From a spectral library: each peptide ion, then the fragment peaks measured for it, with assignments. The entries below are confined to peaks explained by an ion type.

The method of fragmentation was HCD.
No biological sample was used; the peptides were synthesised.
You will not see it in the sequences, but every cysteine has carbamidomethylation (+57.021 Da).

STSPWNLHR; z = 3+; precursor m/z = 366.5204
110.071,210 [imm H]
157.097,2069 [SP-CO internal]
159.091,1670 [imm W]
161.092,3672 [a2]
171.076,2351 [b2-H2O]
175.119,2159 [y1]
185.092,988 [SP internal]
189.087,2454 [b2]
256.144,1118 [PW-CO internal]
258.108,937 [b3-H2O]
270.155,186 [y4 2+]
274.816,1153 [y6 3+]
284.139,1153 [PW internal]
294.167,159 [y2-H2O]
303.828,213 [y7 3+]
312.177,2266 [y2]
353.159,260 [SPW-H2O internal]
354.682,1479 [y5-NH3 2+]
360.517,311 [precursor-H2O 3+]
363.195,1443 [y5 2+]
371.171,268 [SPW internal]
398.181,552 [PWN internal]
403.208,837 [y6-NH3 2+]
411.721,10000 [y6 2+]
425.261,2026 [y3]
446.232,884 [y7-H2O 2+]
446.727,1104 [y7-NH3 2+]
455.237,3855 [y7 2+]
485.214,218 [SPWN internal]
511.264,202 [PWNL internal]
522.277,420 [y4-NH3]
539.304,5942 [y4]
648.323,168 [PWNLH internal]
708.358,474 [y5-NH3]
725.383,5732 [y5]
822.434,881 [y6]
Probability: 99%

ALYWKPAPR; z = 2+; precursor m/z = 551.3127
136.076,2052 [imm Y]
157.133,1428 [a2]
159.091,692 [imm W]
175.119,203 [y1]
185.128,1444 [b2]
272.171,340 [y2]
284.681,326 [y5 2+]
315.181,1562 [WK internal]
322.154,460 [YW-CO internal]
343.208,204 [y3]
348.191,3239 [b3]
350.149,884 [YW internal]
377.721,1384 [y6 2+]
440.260,10000 [y4]
459.252,7893 [y7 2+]
478.244,363 [YWK internal]
506.275,1158 [a4]
515.794,1277 [y8 2+]
534.268,1875 [b4]
542.306,348 [precursor-H2O 2+]
568.355,3719 [y5]
662.363,355 [b5]
737.405,140 [y6-NH3]
754.434,3767 [y6]
830.454,135 [b7]
900.468,147 [y7-NH3]
917.497,2284 [y7]
Probability: 99%

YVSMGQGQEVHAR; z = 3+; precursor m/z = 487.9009
136.076,1224 [imm Y]
191.084,191 [SM-CO internal]
219.079,150 [SM internal]
235.144,3635 [a2]
246.155,152 [y2]
263.138,1481 [b2]
350.171,204 [b3]
383.214,280 [y3]
398.706,151 [y7 2+]
400.524,112 [y11 3+]
462.735,160 [y8 2+]
481.897,516 [precursor-H2O 3+]
482.224,536 [precursor-NH3 3+]
491.246,1660 [y9 2+]
556.766,708 [y10 2+]
591.277,324 [y11-H2O 2+]
591.772,500 [y11-NH3 2+]
600.282,10000 [y11 2+]
611.323,196 [y5]
649.816,650 [y12 2+]
796.405,427 [y7]
981.485,238 [y9]
Probability: 99%